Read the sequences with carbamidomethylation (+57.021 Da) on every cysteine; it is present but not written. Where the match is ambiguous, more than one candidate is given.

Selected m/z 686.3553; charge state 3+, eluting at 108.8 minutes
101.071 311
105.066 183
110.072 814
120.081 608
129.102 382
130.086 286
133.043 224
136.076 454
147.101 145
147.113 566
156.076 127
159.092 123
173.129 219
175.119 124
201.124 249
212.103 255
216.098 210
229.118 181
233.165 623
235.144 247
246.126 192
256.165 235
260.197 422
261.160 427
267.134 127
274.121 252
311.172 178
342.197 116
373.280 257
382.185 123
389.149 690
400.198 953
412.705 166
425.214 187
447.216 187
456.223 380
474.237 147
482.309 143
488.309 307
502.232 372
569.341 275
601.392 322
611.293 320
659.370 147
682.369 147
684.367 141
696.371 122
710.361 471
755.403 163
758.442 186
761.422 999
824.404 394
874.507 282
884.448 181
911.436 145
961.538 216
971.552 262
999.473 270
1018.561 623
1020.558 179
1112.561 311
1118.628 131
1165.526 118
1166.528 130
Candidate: VYHPNVNSQGSICLDILK (confident, 99%)
Elemental formula: C90H145N25O28S; Precursor mass error: +1.4 ppm; Explained intensity: 71%; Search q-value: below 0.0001; Residues the ladder does not order: V1-H3, P4-N5
Marked peaks: imm(Q) (101.071) | imm(H) (110.072) | y1-H2O (129.102) | y1-NH3 (130.086) | imm(C(cam)) (133.043) | imm(Y) (136.076) | y1 (147.113) | SI-CO internal (173.129) | SI internal (201.124) | PN internal (212.103) | SQ internal (216.098) | LD internal (229.118) | a2 (235.144) | IC-CO internal (246.126) | y2 (260.197) | IC internal (274.121) | PNV internal (311.172) | y3 (373.280) | b3-H2O (382.185) | CLD internal (389.149) | b3 (400.198) | b7^2 (412.705) | PNVN internal (425.214) | b8-H2O^2 (447.216) | b8^2 (456.223) | SICL internal (474.237) | y4 (488.309) | ICLD internal (502.232) | y5 (601.392) | b5 (611.293) | a6 (682.369) | b6 (710.361) | y6 (761.422) | b7 (824.404) | y7 (874.507) | b8 (911.436) | y8 (961.538) | y9 (1018.561) | b11-NH3 (1166.528)
Probably mixed in: LFLDEADSPPLR/2 at m/z 686.86, with y1 (175.119) | b2 (261.160) | y4 (482.309) | y5 (569.341) | y6 (684.367) | y7 (755.403) | y8 (884.448) | y9 (999.473) | y10 (1112.561)

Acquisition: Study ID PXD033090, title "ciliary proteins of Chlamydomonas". Derived from Chlamydomonas reinhardtii. The sample: strain: 21gr (CC-1690, mt+); genotype: wild type; material: cilia. Digestion protease: trypsin. Run on Q Exactive HF, fragmented with HCD.